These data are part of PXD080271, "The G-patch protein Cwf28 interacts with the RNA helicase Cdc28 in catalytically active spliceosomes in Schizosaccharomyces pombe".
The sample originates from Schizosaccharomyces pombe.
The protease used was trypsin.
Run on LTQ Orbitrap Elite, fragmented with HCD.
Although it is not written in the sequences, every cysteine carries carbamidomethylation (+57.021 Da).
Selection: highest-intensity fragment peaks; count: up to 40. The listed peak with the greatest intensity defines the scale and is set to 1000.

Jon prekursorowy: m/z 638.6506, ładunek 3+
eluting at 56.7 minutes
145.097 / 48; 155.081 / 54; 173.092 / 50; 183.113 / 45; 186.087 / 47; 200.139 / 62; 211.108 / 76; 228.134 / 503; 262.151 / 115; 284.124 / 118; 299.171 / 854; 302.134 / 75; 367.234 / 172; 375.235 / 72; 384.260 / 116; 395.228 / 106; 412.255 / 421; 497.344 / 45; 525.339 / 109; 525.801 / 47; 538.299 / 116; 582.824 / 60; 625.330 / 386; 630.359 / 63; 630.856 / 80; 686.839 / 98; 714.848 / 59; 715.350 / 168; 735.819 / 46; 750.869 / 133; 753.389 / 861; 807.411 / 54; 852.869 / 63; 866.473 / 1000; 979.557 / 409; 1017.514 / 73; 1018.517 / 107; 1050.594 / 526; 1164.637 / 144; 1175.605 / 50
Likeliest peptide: ATEIAGPADAPNDFLHFK
Assignment confidence: 0.60
Also possible: other (prob. 0.40)
Measured neutral mass: 1912.930 Da
Explained peaks:
* 145.097 = a2
* 155.081 = b2-H2O
* 173.092 = b2
* 284.124 = b3-H2O
* 302.134 = b3
* 714.848 = y13(2+)
* 1017.514 = y8
Likely interfering peptide: INALLQSYISR (2+, m/z 639.36): b2 228.134, y2 262.151, b3 299.171, y3 375.235, b4 412.255, b5 525.339, y4 538.299, y5 625.330, y6 753.389, y7 866.473, y8 979.557, y9 1050.594, y10 1164.637